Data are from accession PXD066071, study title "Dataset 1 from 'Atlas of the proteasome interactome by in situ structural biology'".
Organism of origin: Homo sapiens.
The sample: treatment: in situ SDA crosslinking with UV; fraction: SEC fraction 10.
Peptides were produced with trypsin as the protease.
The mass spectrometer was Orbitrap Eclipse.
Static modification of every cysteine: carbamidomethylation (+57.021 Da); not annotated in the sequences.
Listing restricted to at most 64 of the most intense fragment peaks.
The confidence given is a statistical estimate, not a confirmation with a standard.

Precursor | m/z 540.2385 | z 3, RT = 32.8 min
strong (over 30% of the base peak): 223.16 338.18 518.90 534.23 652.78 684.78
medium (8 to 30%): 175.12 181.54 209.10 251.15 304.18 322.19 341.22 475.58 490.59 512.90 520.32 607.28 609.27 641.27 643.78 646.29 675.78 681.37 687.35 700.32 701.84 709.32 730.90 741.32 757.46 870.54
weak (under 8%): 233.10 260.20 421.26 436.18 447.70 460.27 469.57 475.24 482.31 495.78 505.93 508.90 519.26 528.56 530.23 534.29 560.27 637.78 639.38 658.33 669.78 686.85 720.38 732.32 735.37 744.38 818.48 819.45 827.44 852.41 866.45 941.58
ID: HIGLVYSGM[+15.9949]GPDYR plus a calcium ion in place of two protons (+37.947 Da), site not determined
Conf.: 90%
Neutral mass: 1617.694 Da
Peak labels: 175.12: y(1) | 223.16: a(2) | 251.15: b(2) | 338.18: y(2) | 421.26: b(4) | 518.90: p-CH4SO^3 | 520.32: b(5) | 534.23: p-H2O^3 | 641.27: b(12)^2 | 652.78: y(12)-CH4SO^2 | 675.78: y(12)-H2O^2 | 684.78: y(12)^2 | 709.32: y(13)-CH4SO^2 | 732.32: y(13)-H2O^2 | 741.32: y(13)^2 | 827.44: b(8)